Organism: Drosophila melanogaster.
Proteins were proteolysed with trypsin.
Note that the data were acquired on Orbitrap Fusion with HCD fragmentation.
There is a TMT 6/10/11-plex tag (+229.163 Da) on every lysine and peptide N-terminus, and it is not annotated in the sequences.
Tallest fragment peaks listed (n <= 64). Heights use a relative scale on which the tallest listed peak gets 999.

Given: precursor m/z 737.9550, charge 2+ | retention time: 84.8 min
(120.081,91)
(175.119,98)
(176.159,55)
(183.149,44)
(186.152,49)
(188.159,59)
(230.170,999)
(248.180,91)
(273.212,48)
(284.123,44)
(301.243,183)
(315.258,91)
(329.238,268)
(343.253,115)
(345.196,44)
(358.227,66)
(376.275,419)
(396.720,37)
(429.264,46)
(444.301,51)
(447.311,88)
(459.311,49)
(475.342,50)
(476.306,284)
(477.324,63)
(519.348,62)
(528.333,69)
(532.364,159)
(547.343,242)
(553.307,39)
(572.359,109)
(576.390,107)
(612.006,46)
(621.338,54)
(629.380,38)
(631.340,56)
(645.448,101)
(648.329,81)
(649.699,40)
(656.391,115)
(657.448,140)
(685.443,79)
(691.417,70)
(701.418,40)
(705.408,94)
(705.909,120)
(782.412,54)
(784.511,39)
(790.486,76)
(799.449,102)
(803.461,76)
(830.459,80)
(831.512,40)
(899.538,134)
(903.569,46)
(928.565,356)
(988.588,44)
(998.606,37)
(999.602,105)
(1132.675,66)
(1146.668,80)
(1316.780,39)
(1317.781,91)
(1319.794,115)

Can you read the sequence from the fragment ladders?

Precursor record: m/z 737.9550 | charge 2+ | neutral mass 1473.895 Da.

y series read C-terminus first; origin at water plus a proton (19.018):
y1 376.275: +357.257 = K(+229.16)
y2 475.342: +99.067 = V
y3 532.364: +57.022 = G
y4 645.448: +113.084 = L/I
y 831.512: +186.064 = a gap (could be W, or A + D, or E + G, in either order)
y 928.565: +97.053 = P
y 999.602: +71.037 = A
y 1146.668: +147.066 = F
The whole peptide (MH+) lies 328.23 above the last y ion, matching V with the terminal +229.16

b series, N-terminal residue first, counted from a proton (1.007):
b1 329.238: +328.231 = V with the terminal +229.16
b2 476.306: +147.068 = F
b3 547.343: +71.037 = A
b5 701.418: +154.075 = a gap (could be G + P, in either order)
b6 830.459: +129.041 = E

b 701.418 plus y 831.512 differs from the neutral mass plus two protons by 57.02 = G

VFAPGEIGVK is the matched peptide, and its calculated mass is 1473.896 Da. Caveat: nothing in these steps tells L from I.

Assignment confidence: very strong, 99%
Peak annotations:
230.170  tag ion
376.275  y1
928.565  y7
476.306  b2
329.238  b1
547.343  b3
301.243  a1
532.364  y3
999.602  y8
645.448  y4
120.081  Imm-F
830.459  b6
1146.668  y9
519.348  a3
475.342  y2
284.123  internal-PGE
831.512  y6
701.418  b5